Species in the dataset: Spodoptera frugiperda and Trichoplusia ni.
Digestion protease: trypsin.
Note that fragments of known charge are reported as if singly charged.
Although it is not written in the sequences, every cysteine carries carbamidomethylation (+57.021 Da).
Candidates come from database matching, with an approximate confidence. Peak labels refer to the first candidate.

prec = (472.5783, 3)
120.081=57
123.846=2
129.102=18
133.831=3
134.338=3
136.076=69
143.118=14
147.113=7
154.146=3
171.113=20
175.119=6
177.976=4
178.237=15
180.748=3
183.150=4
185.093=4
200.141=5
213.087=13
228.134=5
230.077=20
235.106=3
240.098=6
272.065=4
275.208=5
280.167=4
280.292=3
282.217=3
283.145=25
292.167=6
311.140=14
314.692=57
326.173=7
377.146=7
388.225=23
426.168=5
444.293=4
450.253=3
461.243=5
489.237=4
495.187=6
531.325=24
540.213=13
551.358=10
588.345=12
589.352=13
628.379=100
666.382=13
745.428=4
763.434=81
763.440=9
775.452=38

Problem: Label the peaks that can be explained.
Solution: 120.081 (imm(F)); 129.102 (y1-H2O); 136.076 (imm(Y)); 147.113 (y1); 275.208 (y2); 283.145 (a2); 311.140 (b2); 326.173 (int. IPD); 377.146 (int. FDN); 426.168 (b3); 489.237 (int. PDLY); 540.213 (b4); 551.358 (y4); 666.382 (y5); 745.428 (y6-H2O); 763.434 (y6)

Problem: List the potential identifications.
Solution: YFDNIPDLYKK (prob. 0.99)

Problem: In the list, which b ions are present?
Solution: b2, b3 and b4.

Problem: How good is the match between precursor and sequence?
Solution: By calculation the m/z is 472.5784, which means an error of -0.1 ppm.

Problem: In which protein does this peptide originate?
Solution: Uncharacterized protein LOC113494853 isoform X1 (LOC113494853, A0A7E5VLK9, Trichoplusia ni), residues 455 to 465.